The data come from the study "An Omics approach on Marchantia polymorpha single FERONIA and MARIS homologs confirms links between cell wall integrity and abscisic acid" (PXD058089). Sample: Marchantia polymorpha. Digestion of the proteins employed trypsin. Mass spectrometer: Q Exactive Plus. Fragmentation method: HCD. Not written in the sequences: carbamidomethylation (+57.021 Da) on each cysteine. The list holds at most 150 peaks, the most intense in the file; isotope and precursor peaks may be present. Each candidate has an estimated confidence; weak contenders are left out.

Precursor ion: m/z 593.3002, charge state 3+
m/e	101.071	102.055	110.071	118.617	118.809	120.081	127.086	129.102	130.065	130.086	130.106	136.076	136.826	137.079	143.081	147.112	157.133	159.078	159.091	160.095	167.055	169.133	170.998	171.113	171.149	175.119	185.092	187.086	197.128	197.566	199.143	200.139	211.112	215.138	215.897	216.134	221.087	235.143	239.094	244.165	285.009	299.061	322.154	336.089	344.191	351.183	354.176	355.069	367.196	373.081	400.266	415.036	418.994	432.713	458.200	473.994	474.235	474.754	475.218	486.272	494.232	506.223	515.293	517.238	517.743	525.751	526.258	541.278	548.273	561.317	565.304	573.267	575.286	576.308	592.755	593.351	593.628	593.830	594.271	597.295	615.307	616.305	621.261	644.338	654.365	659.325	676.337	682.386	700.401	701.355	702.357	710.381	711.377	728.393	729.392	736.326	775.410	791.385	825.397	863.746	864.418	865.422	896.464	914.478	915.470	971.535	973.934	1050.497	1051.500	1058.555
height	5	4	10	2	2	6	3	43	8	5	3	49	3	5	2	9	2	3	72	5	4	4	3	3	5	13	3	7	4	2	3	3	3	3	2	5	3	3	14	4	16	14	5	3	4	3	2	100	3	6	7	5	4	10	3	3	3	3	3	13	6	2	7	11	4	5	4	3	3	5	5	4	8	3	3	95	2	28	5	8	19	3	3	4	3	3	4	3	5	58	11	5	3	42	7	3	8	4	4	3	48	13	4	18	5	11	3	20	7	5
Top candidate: KGSAPSSIWYGEDRPK
Assignment confidence: confident
PTMs: none
Error: -0.4 ppm
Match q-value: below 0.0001
Neutral mass: 1776.879 Da
Order not shown by the fragments: G2-A4, P5-S7
Interpreted peaks:
102.055 → Imm-E
129.102 → y1-H2O
130.086 → y1-NH3
130.106 → y1-H2O M+1
136.076 → Imm-Y
137.079 → Imm-Y M+1
147.112 → y1
159.078 → int. SA
159.091 → Imm-W
160.095 → Imm-W M+1
185.092 → int. PS
244.165 → y2
344.191 → b4
351.183 → y6++
400.266 → y3
432.713 → y7++
458.200 → int. GEDR
474.235 → int. SSIW
515.293 → y4
517.238 → y8-NH3++
517.743 → y8-NH3++ M+1
525.751 → y8++
526.258 → y8++ M+1
597.295 → b7-H2O
615.307 → b7
616.305 → b7 M+1
644.338 → y5
700.401 → a8
701.355 → y6
702.357 → y6 M+1
710.381 → b8-H2O
728.393 → b8
729.392 → b8 M+1
825.397 → y15++
864.418 → y7
865.422 → y7 M+1
896.464 → b9-H2O
914.478 → b9
1050.497 → y8
1051.500 → y8 M+1